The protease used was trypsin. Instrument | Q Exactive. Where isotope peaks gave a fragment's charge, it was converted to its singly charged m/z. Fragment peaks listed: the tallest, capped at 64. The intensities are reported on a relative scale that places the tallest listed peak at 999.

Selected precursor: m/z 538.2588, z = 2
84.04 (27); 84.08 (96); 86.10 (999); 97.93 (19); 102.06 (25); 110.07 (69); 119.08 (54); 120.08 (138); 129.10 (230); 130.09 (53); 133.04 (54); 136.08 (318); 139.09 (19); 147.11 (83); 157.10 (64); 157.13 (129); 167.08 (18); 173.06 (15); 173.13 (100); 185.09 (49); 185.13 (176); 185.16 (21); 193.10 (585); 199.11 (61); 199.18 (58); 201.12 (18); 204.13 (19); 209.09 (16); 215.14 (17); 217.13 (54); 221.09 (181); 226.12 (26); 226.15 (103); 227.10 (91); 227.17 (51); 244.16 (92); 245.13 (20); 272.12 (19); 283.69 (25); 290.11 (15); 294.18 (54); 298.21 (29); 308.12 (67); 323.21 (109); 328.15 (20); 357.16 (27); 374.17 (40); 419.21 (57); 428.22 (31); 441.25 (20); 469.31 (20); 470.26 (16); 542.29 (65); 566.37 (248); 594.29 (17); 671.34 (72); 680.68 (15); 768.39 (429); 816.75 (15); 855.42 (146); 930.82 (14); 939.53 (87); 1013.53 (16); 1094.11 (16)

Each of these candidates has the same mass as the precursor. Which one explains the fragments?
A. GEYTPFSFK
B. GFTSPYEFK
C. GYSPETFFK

The answer is C, GYSPETFFK. Matched b and y ions per candidate: 2 for A, 2 for B and 10 for C.

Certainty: confident, 99%
Ion assignments: 84.04 (E-H2O immonium); 84.08 (K-NH3 immonium); 102.06 (E immonium); 120.08 (F immonium); 129.10 (y1-H2O+); 130.09 (y1-NH3+); 136.08 (Y immonium); 147.11 (y1+); 193.10 (a2+); 221.09 (b2+); 290.11 (b3-H2O+); 294.18 (y2+); 308.12 (b3+); 328.15 (PET internal); 419.21 (y7-H2O++); 428.22 (y7++); 441.25 (y3+); 542.29 (y4+); 671.34 (y5+); 768.39 (y6+); 855.42 (y7+)